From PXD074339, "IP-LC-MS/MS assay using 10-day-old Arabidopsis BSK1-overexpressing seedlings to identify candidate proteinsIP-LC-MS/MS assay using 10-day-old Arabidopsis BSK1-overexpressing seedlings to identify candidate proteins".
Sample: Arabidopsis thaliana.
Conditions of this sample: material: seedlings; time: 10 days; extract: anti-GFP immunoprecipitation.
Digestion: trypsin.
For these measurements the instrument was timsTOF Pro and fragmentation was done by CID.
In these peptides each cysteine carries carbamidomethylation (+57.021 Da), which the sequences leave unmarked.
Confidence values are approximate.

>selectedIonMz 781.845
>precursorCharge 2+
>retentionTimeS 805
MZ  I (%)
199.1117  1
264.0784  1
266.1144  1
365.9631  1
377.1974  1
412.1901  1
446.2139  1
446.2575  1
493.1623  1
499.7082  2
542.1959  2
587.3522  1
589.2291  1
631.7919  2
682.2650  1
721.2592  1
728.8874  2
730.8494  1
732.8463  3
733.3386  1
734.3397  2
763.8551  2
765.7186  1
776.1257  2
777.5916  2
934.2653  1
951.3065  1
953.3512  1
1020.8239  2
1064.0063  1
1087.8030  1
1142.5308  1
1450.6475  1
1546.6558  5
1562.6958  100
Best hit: KSDGEGGWGNEPSSR
Estimated probability: 0.60
Peaks accounted for: no ion series assigned